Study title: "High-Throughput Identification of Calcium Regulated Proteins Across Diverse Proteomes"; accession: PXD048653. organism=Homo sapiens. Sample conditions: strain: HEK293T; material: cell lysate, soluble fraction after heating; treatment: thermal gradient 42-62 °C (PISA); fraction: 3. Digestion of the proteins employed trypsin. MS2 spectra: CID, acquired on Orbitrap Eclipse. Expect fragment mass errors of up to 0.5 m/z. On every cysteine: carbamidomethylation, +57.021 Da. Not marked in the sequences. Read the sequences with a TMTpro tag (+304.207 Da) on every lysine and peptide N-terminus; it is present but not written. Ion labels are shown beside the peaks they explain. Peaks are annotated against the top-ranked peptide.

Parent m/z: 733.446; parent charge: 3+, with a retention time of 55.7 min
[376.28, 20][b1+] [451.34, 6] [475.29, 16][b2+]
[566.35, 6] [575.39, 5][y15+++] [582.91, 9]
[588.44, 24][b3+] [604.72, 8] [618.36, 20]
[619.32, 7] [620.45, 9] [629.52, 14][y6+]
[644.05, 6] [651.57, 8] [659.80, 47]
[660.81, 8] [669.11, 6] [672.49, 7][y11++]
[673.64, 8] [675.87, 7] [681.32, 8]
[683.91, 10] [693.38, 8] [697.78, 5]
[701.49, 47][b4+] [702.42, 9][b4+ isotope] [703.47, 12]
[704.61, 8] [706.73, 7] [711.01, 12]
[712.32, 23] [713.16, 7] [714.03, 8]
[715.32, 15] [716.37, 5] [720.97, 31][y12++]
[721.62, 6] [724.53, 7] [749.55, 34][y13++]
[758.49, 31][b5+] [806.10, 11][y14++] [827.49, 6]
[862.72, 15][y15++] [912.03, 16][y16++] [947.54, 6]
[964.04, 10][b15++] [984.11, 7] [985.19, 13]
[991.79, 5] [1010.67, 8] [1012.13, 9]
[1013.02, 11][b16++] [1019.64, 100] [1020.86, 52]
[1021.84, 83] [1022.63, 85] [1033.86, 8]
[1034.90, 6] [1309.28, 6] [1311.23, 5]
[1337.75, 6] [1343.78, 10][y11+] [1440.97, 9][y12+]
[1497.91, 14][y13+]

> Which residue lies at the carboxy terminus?
Arginine (R)

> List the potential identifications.
AVLLGPPGAGKGTQAPR, secure

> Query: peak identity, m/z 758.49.
The ion b5+ accounts for m/z 758.49: the first 5 residues (AVLLG), charge 1+.

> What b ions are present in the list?
b1, b2, b3, b4, b5, b15 and b16.